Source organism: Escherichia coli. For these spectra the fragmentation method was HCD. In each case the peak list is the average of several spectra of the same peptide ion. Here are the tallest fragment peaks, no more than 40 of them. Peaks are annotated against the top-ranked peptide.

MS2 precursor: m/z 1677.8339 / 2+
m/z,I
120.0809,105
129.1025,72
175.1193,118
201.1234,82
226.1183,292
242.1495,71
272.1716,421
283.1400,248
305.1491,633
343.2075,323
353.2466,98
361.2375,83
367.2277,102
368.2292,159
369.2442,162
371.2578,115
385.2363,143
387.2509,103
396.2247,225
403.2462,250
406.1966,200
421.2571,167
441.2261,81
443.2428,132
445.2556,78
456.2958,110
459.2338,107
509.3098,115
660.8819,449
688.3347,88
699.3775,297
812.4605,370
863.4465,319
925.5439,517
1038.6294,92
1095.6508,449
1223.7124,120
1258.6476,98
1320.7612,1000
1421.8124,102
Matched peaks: y1 +R (175.1193) | y2 +P (272.1716) | y3 +A (343.2075) | y4 +L (456.2958) | y6 +NE (699.3775) | y7 +I (812.4605) | y8 +L (925.5439) | y9 +L (1038.6294) | y10 +G (1095.6508) | y11 +Q (1223.7124) | y12 +P (1320.7612) | y13 +T (1421.8124) | b6 (688.3347) | int. VT (201.1234) | int. PQ (226.1183) | int. PQG (283.1400) | int. PQGL (396.2247) | int. PQGLL (509.3098) | immonium F (120.0809)
Top candidate: IM(ox)QELGYVGVMAM(ox)ECFVTPQGLLINELAPR (low, 45%); or IM(ox)QELGYVGVM(ox)AMECFVTPQGLLINELAPR (very low, 30%); or IMQELGYVGVM(ox)AM(ox)ECFVTPQGLLINELAPR (very low, 10%)
Positional isomers that this scan does not fully resolve.
From protein: N5-carboxyaminoimidazole ribonucleotide synthase (purK, P09029) | Protein positions: 213-242 | Protein's organism: Escherichia coli